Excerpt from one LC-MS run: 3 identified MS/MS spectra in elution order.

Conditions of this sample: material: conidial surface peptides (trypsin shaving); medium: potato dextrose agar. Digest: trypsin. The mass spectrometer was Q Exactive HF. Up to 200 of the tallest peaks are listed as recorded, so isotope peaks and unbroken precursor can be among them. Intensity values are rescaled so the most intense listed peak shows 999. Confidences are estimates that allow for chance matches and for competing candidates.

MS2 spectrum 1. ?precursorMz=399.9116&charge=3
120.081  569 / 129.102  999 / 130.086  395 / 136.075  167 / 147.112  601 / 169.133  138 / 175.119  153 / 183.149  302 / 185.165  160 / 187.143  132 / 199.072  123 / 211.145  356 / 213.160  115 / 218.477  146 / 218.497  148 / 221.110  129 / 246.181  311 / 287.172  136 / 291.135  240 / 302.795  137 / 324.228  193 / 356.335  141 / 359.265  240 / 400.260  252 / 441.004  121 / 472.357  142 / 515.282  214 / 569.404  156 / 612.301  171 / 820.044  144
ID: KGTLDNPIIVK, secure
Mods: none
Precursor error: +0.1 ppm
Matched intensity: 47%
Fragment ions: 129.102 is y1-H2O | 130.086 is y1-NH3 | 147.112 is y1 | 246.181 is y2 | 287.172 is b3 | 324.228 is int PII | 359.265 is y3 | 515.282 is b5 | 569.404 is y5 | 612.301 is b6-NH3

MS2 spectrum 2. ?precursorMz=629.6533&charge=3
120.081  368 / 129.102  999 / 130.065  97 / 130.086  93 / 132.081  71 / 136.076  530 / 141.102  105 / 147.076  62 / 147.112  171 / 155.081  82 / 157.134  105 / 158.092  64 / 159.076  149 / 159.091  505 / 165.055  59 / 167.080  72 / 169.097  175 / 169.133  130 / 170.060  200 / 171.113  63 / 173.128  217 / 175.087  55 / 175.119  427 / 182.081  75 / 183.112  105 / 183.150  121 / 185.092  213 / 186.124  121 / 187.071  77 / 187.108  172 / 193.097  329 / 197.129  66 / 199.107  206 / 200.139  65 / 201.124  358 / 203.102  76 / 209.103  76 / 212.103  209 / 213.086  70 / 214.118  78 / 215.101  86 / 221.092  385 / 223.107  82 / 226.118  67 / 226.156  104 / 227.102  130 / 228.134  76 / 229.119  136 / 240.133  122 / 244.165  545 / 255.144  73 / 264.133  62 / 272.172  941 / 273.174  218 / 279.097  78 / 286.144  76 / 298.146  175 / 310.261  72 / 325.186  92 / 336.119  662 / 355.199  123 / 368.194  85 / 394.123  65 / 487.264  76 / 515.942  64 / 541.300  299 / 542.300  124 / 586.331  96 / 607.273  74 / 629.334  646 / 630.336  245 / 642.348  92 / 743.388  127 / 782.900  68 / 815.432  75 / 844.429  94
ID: WKNVLDADTTTTPAEPK, secure
Mods: none
Precursor error: -2.2 ppm
Matched intensity: 26%
Fragment ions: 129.102 is y1-H2O | 130.086 is y1-NH3 | 147.112 is y1 | 158.092 is b2++ | 159.091 is imm. W | 187.108 is y3++ | 226.156 is y2-H2O | 244.165 is y2 | 355.199 is y3-H2O | 541.300 is y5 | 542.300 is y5 isotope | 642.348 is y6 | 743.388 is y7 | 844.429 is y8

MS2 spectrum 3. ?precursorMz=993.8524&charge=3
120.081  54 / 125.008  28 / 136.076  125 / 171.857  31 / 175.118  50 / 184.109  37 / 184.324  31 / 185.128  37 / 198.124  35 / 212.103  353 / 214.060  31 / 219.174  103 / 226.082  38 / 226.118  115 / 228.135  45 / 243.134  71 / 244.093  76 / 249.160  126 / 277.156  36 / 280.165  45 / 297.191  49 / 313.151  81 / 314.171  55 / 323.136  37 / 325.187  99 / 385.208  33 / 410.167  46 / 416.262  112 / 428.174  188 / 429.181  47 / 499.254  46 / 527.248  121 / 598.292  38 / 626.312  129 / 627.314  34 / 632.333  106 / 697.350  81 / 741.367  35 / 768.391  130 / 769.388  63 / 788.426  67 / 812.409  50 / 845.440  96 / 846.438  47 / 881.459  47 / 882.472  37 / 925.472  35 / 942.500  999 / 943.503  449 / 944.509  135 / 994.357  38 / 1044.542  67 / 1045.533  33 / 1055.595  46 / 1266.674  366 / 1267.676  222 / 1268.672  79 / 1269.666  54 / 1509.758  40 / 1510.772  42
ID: YLPQSDVVAAIEALNEPNIPGGVSEAGLR, probable
Mods: none
Precursor error: +0.2 ppm
Matched intensity: 82%
Fragment ions: 136.076 is imm. Y | 175.118 is y1 | 184.109 is int PN-CO | 185.128 is int AI | 198.124 is int PQ-CO | 212.103 is int PN | 226.082 is int NE-H2O | 226.118 is int PQ | 228.135 is int LN | 243.134 is int IE | 244.093 is int NE | 249.160 is a2 | 277.156 is b2 | 313.151 is int PQS | 314.171 is int DVV | 325.187 is int PNI | 385.208 is int DVVA | 416.262 is y4 | 428.174 is int PQSD | 429.181 is int PQSD isotope | 527.248 is int PQSDV | 626.312 is int PQSDVV | 627.314 is int PQSDVV isotope | 632.333 is y6 | 788.426 is y8 | 845.440 is y9 | 846.438 is y9 isotope | 925.472 is y10-NH3 | 942.500 is y10 | 943.503 is y10 isotope | 944.509 is y10 2nd isotope | 1044.542 is b10 | 1055.595 is y11 | 1266.674 is y13 | 1267.676 is y13 isotope | 1268.672 is y13 2nd isotope | 1269.666 is y13 3rd isotope | 1509.758 is y15 | 1510.772 is y15 isotope